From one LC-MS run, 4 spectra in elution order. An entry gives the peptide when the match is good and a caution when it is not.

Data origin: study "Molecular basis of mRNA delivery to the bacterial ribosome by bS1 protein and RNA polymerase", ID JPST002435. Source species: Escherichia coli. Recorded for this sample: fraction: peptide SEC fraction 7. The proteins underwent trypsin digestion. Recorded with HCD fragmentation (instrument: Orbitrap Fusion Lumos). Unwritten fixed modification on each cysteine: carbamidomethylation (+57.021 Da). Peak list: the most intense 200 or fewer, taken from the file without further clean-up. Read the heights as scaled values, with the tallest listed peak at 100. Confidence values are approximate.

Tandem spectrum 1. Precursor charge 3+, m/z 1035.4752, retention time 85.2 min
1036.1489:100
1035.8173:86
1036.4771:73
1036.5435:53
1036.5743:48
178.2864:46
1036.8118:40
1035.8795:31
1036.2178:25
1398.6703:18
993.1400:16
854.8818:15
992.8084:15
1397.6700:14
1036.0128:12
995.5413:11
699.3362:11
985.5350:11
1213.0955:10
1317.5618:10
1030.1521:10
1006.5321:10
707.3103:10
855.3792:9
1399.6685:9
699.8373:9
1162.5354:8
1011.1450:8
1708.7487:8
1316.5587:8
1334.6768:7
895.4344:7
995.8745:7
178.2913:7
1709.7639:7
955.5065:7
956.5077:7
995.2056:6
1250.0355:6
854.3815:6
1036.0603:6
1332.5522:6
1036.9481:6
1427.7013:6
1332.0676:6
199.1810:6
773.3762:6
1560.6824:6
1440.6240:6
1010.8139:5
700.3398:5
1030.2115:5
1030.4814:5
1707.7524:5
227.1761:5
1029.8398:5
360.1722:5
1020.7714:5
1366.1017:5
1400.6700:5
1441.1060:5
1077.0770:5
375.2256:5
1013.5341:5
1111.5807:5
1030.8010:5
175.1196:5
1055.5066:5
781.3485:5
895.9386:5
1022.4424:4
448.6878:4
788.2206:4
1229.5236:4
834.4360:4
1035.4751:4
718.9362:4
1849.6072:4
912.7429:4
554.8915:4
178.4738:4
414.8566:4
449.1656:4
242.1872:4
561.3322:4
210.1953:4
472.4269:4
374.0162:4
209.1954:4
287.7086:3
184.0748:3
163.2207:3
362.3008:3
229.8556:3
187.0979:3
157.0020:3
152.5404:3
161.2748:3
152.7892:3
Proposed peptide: GDIHYHDLDYSPFFPMFNCM(ox)LIDLK
Certainty: 0.45
Next best: GDIHYHDLDYSPFFPM(ox)FNCMLIDLK, 0.40
The site of the modification is ambiguous.
Annotated peaks under the best match: 375.2256 y3, 1397.6700 y11, 699.3362 y11^2, 1229.5236 b10, 1316.5587 b11, 707.3103 b12^2, 1560.6824 b13, 1707.7524 b14, 854.3815 b14^2, 242.1872 y2-H2O, 1035.4751 precursor^3, 699.8373 y11^2 isotope, 700.3398 y11^2 2nd isotope, 1317.5618 b11 isotope, 1398.6703 y11 isotope, 1399.6685 y11 2nd isotope, 1400.6700 y11 3rd isotope, 1708.7487 b14 isotope, 1709.7639 b14 2nd isotope

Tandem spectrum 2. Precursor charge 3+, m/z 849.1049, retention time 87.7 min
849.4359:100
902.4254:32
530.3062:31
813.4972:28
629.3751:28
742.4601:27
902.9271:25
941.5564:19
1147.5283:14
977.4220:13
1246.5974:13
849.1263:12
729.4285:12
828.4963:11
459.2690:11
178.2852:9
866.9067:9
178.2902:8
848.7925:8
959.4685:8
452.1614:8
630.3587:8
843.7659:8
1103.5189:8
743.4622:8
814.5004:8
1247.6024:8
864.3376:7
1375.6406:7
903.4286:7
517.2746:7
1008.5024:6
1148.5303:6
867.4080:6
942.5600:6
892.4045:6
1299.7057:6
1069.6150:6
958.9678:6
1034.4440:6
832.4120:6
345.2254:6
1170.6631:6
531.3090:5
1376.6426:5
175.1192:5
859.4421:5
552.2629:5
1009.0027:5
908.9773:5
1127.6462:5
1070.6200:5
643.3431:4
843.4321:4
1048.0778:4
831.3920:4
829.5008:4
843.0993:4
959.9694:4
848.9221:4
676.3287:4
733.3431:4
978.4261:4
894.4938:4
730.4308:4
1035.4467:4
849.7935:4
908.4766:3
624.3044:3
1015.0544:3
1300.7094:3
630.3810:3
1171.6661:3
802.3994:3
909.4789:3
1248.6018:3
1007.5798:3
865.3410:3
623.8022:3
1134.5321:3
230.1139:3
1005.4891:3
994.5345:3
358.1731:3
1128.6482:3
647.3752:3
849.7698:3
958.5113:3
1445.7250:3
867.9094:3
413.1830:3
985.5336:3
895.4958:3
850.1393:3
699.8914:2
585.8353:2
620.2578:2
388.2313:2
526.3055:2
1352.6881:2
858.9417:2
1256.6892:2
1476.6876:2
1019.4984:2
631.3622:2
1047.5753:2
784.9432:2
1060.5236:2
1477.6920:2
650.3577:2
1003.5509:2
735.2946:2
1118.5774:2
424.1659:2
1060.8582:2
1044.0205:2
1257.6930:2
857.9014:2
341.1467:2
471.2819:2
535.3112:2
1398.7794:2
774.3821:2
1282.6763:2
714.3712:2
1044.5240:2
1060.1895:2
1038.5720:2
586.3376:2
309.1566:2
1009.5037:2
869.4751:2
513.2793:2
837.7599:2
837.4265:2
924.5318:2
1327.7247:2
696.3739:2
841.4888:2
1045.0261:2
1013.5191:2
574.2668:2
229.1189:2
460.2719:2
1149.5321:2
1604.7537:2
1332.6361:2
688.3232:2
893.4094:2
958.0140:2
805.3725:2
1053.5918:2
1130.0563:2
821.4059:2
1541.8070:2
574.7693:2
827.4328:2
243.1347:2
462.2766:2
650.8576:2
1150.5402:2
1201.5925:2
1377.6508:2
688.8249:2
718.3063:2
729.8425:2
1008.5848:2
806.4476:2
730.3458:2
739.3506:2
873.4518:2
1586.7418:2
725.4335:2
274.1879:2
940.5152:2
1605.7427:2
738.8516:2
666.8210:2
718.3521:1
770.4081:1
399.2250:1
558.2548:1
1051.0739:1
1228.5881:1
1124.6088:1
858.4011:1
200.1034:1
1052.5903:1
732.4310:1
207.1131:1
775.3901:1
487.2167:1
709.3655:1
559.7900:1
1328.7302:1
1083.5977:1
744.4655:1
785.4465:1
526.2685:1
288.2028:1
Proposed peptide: YAGCPWELGLVETQQALVANGLR
Certainty: 0.99
Annotated peaks: 175.1192 y1, 288.2028 y2, 345.2254 y3, 459.2690 y4, 530.3062 y5, 629.3751 y6, 742.4601 y7, 813.4972 y8, 941.5564 y9, 471.2819 y9^2, 1069.6150 y10, 535.3112 y10^2, 1170.6631 y11, 585.8353 y11^2, 1299.7057 y12, 650.3577 y12^2, 1398.7794 y13, 699.8914 y13^2, 784.9432 y15^2, 841.4888 y16^2, 1047.5753 y19^2, 452.1614 b4, 735.2946 b6, 864.3376 b7, 977.4220 b8, 1034.4440 b9, 1147.5283 b10, 1246.5974 b11, 1375.6406 b12, 1476.6876 b13, 1604.7537 b14, 513.2793 y5-NH3, 725.4335 y7-NH3, 924.5318 y9-NH3, 1052.5903 y10-NH3, 1282.6763 y12-NH3, 1038.5720 y19-H2O^2, 1118.5774 y20-H2O^2, 1228.5881 b11-H2O, 1586.7418 b14-H2O, 207.1131 a2, 424.1659 a4, 843.0993 precursor-H2O^3, 200.1034 internal QA, 229.1189 internal VE, 230.1139 internal TQ, 243.1347 internal EL, 358.1731 internal TQQ, 399.2250 internal GLVE, 413.1830 internal PWE, 487.2167 internal ETQQ, 526.2685 internal PWEL, 696.3739 internal PWELGL, 460.2719 y4 isotope, 531.3090 y5 isotope, 586.3376 y11^2 isotope, 630.3810 y6 isotope, 650.8576 y12^2 isotope, 743.4622 y7 isotope, 744.4655 y7 2nd isotope, 785.4465 y15^2 isotope, 814.5004 y8 isotope, 843.4321 precursor-H2O^3 isotope, 843.7659 precursor-H2O^3 2nd isotope, 865.3410 b7 isotope, 942.5600 y9 isotope, 978.4261 b8 isotope, 1035.4467 b9 isotope, 1048.0778 y19^2 isotope, 1053.5918 y10-NH3 isotope, 1070.6200 y10 isotope, 1148.5303 b10 isotope, 1149.5321 b10 2nd isotope, 1150.5402 b10 3rd isotope, 1171.6661 y11 isotope, 1247.6024 b11 isotope, 1248.6018 b11 2nd isotope, 1300.7094 y12 isotope, 1376.6426 b12 isotope, 1377.6508 b12 2nd isotope, 1477.6920 b13 isotope

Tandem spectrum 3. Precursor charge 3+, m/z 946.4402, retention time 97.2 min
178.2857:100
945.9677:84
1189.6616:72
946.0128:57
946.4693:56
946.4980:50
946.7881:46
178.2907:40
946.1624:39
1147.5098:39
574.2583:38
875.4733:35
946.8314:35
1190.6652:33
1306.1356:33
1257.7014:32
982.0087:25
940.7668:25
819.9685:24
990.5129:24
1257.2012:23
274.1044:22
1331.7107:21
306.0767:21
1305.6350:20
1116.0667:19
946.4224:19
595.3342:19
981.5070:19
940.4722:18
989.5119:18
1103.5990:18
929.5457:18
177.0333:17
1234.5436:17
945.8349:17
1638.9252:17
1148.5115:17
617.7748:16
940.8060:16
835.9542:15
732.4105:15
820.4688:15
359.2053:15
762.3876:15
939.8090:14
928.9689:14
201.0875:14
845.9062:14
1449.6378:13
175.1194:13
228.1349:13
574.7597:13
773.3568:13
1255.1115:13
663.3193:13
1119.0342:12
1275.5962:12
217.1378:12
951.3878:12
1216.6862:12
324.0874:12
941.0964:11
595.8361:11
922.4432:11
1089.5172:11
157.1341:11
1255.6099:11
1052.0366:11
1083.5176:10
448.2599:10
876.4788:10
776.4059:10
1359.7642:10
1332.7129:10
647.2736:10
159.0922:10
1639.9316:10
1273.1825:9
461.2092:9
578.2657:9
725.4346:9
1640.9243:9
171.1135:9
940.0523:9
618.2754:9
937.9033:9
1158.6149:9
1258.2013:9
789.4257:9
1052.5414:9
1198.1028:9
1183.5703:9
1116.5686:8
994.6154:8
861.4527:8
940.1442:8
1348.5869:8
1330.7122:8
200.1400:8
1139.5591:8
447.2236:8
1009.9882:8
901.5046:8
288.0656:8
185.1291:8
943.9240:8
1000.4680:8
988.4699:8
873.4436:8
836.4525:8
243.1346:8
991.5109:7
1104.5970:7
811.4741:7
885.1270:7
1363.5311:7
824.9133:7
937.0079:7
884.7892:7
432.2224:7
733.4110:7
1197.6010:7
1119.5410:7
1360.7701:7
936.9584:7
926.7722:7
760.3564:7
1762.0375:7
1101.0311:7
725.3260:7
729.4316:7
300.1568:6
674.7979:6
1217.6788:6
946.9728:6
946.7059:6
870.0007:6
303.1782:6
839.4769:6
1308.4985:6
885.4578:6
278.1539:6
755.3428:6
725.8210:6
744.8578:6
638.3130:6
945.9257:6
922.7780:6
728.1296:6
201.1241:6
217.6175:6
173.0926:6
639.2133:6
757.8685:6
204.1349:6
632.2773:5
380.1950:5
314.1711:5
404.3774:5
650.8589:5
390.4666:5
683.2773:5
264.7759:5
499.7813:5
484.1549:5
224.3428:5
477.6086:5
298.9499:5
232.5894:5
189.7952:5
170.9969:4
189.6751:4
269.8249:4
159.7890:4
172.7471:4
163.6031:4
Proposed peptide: MLDTADLLDTWLTNSPVQM(ox)EDEQR
Certainty: 0.99
Annotated peaks: 175.1194 y1, 303.1782 y2, 432.2224 y3, 951.3878 y7, 1147.5098 y9, 574.2583 y9^2, 1234.5436 y10, 617.7748 y10^2, 1348.5869 y11, 674.7979 y11^2, 1449.6378 y12, 725.3260 y12^2, 461.2092 b4, 647.2736 b6, 760.3564 b7, 873.4436 b8, 988.4699 b9, 1089.5172 b10, 1275.5962 b11, 1083.5176 y9-CH4SO, 773.3568 y13-NH3^2, 217.1378 a2, 940.7668 precursor-NH3^3, 300.1568 internal ADL, 159.0922 immonium W, 574.7597 y9^2 isotope, 618.2754 y10^2 isotope, 725.8210 y12^2 isotope, 941.0964 precursor-NH3^3 isotope, 1148.5115 y9 isotope

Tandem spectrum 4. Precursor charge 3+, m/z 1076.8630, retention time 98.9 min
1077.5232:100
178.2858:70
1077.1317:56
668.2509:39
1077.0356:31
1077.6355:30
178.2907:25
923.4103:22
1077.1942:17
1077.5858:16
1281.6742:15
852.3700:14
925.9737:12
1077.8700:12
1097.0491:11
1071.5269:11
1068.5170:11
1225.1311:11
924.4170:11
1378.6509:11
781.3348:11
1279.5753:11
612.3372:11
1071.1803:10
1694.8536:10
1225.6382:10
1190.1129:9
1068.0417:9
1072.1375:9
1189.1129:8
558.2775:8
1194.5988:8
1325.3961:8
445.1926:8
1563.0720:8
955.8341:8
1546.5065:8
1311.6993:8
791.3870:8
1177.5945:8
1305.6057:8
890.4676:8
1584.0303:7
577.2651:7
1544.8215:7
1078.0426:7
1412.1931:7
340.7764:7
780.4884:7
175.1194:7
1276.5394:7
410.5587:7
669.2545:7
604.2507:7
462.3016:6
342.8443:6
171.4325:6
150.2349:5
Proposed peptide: DDTILVSIMHVNNEIGVVQDIAAIGEM(ox)CR
Certainty: 0.90
Annotated peaks: 175.1194 y1, 668.2509 y5, 781.3348 y6, 852.3700 y7, 923.4103 y8, 1279.5753 y11, 1378.6509 y12, 445.1926 b4, 558.2775 b5, 791.3870 b14^2, 1694.8536 b15, 925.9737 b17^2, 1097.0491 b20^2, 1189.1129 b22^2, 604.2507 y5-CH4SO, 1071.1803 precursor-NH3^3, 669.2545 y5 isotope, 924.4170 y8 isotope